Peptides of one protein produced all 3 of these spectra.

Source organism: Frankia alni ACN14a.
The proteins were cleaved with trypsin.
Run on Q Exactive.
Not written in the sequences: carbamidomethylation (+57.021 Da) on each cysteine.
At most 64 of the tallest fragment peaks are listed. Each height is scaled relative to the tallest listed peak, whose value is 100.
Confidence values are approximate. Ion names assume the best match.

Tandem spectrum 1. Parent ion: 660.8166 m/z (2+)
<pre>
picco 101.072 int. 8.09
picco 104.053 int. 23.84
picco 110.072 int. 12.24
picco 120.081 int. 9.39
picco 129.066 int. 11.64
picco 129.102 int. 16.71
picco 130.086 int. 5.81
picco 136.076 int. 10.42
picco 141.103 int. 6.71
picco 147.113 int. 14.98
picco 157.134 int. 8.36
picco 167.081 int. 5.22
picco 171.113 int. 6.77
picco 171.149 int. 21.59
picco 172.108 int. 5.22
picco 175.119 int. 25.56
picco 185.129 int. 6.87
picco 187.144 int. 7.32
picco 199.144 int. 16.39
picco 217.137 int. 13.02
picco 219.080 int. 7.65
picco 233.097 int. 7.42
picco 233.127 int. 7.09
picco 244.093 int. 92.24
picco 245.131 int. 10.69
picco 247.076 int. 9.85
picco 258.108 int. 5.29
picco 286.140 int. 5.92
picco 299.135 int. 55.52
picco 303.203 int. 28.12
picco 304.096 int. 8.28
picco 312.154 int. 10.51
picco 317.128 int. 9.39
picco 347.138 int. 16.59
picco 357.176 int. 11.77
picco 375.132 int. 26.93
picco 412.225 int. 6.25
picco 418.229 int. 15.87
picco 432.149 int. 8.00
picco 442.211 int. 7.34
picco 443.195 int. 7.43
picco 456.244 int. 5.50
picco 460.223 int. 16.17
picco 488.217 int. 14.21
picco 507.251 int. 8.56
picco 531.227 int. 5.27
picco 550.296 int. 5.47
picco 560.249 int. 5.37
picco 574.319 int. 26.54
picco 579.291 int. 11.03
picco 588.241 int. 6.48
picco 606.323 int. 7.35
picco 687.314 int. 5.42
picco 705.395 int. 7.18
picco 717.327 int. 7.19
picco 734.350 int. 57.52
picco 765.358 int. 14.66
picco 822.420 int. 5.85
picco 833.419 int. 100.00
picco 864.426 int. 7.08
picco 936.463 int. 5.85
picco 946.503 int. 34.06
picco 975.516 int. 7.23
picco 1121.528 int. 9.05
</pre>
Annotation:
- 147.11: y1
- 303.20: y3
- 418.23: y4
- 574.32: y6
- 734.35: y7
- 833.42: y8
- 946.50: y9
- 129.07: b2
- 244.09: b3
- 375.13: b4
- 488.22: b5
- 129.10: y1-H2O
- 130.09: y1-NH3
- 717.33: y7-NH3
- 101.07: a2
- 347.14: a4
- 460.22: a5
- 217.14: internal MI-CO
- 219.08: internal DM-CO
- 245.13: internal MI
- 247.08: internal DM
- 304.10: internal GDM
- 317.13: internal VCG
- 104.05: imm M
Proposed peptide: AGDMIVCGVDGVK, 99%

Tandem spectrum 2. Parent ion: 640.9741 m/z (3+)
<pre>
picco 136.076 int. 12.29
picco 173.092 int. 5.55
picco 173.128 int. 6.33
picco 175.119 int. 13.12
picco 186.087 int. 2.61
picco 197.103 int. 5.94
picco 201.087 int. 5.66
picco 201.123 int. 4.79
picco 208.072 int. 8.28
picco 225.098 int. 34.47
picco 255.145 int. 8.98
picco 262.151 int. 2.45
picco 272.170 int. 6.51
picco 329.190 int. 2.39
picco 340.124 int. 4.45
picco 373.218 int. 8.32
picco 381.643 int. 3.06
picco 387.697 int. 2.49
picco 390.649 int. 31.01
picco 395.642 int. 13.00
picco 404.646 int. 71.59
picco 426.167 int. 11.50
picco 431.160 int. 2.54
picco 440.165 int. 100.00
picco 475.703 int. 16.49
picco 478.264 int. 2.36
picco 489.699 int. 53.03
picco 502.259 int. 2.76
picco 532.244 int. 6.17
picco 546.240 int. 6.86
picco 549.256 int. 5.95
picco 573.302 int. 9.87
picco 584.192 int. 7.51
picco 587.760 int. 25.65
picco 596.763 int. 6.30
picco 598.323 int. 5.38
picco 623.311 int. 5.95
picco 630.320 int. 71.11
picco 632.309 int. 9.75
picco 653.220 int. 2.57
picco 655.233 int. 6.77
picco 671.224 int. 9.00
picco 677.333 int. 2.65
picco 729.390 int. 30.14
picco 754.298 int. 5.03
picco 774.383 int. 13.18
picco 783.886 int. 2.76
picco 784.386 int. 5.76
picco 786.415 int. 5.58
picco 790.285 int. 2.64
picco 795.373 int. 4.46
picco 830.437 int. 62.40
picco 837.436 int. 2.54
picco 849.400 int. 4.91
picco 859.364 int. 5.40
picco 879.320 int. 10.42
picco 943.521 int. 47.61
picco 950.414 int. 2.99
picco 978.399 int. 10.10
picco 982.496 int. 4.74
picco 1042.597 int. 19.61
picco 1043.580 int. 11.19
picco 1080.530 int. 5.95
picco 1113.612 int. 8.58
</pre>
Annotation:
- 175.12: y1
- 272.17: y2
- 373.22: y3
- 502.26: y4
- 573.30: y5
- 630.32: y6
- 729.39: y7
- 830.44: y8
- 943.52: y9
- 1042.60: y10
- 1113.61: y11
- 225.10: b2
- 340.12: b3
- 584.19: b5
- 671.22: b6
- 404.65: b7(2+)
- 879.32: b8
- 440.17: b8(2+)
- 978.40: b9
- 489.70: b9(2+)
- 546.24: b10(2+)
- 596.76: b11(2+)
- 255.15: y2-NH3
- 653.22: b6-H2O
- 790.29: b7-H2O
- 395.64: b7-H2O(2+)
- 431.16: b8-H2O(2+)
- 587.76: b11-H2O(2+)
- 197.10: a2
- 173.09: internal AE-CO
- 173.13: internal TV-CO
- 201.09: internal AE
- 201.12: internal TV
Proposed peptide: SHDDESHAVITVGAETPR, 99%

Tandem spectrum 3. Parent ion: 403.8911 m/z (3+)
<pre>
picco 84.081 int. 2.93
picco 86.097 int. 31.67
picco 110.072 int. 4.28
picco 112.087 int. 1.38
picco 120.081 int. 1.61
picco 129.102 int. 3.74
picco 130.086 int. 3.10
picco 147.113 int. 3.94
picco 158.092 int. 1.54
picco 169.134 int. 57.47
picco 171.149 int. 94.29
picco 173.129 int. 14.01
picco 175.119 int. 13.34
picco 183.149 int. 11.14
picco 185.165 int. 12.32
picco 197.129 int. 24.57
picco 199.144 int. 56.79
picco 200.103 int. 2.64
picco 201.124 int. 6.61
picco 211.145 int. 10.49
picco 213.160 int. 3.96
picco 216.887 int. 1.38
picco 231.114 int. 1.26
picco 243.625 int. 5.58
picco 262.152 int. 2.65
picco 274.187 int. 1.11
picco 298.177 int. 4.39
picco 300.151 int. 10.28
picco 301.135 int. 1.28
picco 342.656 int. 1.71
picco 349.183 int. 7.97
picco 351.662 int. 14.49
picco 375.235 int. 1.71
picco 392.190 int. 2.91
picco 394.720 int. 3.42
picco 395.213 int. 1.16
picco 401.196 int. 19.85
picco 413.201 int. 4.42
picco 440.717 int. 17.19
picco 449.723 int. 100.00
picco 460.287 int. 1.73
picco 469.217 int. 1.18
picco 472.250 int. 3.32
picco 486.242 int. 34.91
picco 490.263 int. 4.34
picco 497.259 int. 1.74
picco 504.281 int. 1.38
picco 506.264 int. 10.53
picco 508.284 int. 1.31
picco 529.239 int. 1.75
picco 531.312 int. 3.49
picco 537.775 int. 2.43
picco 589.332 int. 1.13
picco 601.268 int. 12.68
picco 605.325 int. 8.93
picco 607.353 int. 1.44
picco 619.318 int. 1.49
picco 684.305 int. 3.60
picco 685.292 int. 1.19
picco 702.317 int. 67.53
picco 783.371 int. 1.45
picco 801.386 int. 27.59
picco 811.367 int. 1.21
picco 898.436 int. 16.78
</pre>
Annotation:
- 175.12: y1
- 262.15: y2
- 349.18: y3
- 486.24: y4
- 243.63: y4(2+)
- 601.27: y5
- 301.14: y5(2+)
- 702.32: y6
- 351.66: y6(2+)
- 801.39: y7
- 401.20: y7(2+)
- 898.44: y8
- 449.72: y8(2+)
- 300.15: y8(3+)
- 506.26: y9(2+)
- 199.14: b2
- 158.09: y1-NH3
- 469.22: y4-NH3
- 684.31: y6-H2O
- 685.29: y6-NH3
- 342.66: y6-H2O(2+)
- 783.37: y7-H2O
- 392.19: y7-H2O(2+)
- 440.72: y8-H2O(2+)
- 497.26: y9-H2O(2+)
- 171.15: a2
- 169.13: internal PV-CO
- 173.13: internal VT-CO
- 183.15: internal LP-CO
- 185.17: internal VL-CO
- 197.13: internal PV
- 201.12: internal VT
- 211.15: internal LP
- 213.16: internal VL
- 298.18: internal PVT
- 413.20: internal PVTD
- 86.10: imm L/I
- 110.07: imm H
- 112.09: imm R-NH3
Proposed peptide: VVLPVTDHSSR, 99%

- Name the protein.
  Uncharacterized protein (FRAAL5090, Q0RFL2).

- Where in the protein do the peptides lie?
  SHDDESHAVITVGAETPR (45-62), AGDMIVCGVDGVK (144-156), VVLPVTDHSSR (157-167).

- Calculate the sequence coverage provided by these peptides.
  Sequence coverage: 42/423 residues, 10%.